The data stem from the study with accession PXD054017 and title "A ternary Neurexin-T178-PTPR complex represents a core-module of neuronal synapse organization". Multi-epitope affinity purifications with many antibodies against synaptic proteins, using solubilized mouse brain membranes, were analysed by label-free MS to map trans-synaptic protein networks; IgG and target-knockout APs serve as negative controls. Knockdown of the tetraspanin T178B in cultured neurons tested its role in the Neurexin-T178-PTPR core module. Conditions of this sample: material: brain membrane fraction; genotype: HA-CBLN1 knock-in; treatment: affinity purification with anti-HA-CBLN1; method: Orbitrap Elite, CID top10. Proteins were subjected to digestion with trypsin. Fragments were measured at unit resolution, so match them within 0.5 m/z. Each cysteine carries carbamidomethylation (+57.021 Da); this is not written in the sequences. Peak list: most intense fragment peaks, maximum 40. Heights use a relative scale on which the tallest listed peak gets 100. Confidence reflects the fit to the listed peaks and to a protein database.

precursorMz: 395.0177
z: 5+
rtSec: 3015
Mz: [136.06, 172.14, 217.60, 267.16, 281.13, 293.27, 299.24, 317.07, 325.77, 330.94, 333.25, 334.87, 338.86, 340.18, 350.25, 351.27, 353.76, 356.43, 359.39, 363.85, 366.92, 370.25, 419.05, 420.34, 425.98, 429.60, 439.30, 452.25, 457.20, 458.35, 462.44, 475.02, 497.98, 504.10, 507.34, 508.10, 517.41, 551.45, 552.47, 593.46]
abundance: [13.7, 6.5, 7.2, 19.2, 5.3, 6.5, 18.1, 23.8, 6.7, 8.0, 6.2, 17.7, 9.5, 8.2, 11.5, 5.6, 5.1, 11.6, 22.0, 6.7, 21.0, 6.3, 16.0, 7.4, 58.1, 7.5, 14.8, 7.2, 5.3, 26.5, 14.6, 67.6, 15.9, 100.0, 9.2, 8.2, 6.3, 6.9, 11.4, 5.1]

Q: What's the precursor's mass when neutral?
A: Multiplying (m/z − 1.00728) by 5 gives a neutral mass of 1970.052 Da.

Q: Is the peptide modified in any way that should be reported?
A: Negative.

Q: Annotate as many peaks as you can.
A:
- 452.25: y3 +YNR
- 551.45: y4 +V
- 439.30: y7++ +VVK
- 425.98: y10+++ +NFH
- 475.02: y11+++ +F
- 504.10: y12+++ +S
- 299.24: b3 +KGI
- 462.44: b4 +Y
- 281.13: b3-H2O
- 136.06: imm(Y)

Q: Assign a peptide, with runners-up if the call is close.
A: KGIYSFNFHVVKVYNR
Confidence: 95%

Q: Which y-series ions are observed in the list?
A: y3, y4, y7, y10, y11 and y12.